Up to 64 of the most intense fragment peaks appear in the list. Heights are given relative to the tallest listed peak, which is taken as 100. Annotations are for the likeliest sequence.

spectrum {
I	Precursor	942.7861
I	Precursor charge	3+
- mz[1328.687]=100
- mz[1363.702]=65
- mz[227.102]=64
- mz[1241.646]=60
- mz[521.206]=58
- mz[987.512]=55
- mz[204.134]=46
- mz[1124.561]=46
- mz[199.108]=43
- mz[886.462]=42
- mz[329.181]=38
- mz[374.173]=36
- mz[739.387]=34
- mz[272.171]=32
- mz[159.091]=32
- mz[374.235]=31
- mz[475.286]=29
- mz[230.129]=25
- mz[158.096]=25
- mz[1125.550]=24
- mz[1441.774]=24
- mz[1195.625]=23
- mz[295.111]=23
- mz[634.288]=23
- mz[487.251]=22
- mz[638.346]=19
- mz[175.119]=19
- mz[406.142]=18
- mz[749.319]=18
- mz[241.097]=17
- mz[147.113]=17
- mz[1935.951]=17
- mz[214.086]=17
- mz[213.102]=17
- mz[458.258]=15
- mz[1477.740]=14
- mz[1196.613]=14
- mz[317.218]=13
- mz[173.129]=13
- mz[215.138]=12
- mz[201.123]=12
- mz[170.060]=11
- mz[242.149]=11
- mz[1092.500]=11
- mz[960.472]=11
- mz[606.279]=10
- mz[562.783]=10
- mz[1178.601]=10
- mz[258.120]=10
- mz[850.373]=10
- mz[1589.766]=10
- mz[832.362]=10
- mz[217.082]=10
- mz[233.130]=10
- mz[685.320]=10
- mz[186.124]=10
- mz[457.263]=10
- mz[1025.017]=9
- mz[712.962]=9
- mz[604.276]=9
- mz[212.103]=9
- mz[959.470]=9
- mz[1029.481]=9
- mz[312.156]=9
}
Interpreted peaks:
147.113	y1
204.134	y2
317.218	y3
374.235	y4
475.286	y5
638.346	y6
739.387	y7
886.462	y8
987.512	y9
1124.561	y10
562.783	y10^2
1195.625	y11
1363.702	y13
1477.740	y14
1935.951	y18
1025.017	y19^2
258.120	b2
186.124	y2-18
458.258	y5-17
1178.601	y11-17
1589.766	y15-17
959.470	y18-18^2
230.129	a2
329.181	int TGLG
374.173	int PEF
521.206	int PEFM[Oxidation]
634.288	int PEFM[Oxidation]I
749.319	int PEFM[Oxidation]ID
159.091	imm(W)
Possible sequences:
  WAPEFM[Oxidation]IDTLENPAAHTFTYTGLGK 99%
Mods: oxidation on M6
Calculated mass: 2825.3371 Da
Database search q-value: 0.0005
Taxon: Homo sapiens
Neutral mass: 2825.336 Da

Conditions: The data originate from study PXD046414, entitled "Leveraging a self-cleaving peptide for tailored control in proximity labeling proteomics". The analysed material came from Homo sapiens. Conditions of this sample: material: cells; extract: streptavidin pull-down of biotinylated proteins. Protein digestion was performed with trypsin. Acquisition was done on Q Exactive HF. Charge deconvolution was applied to those fragments whose charge was readable.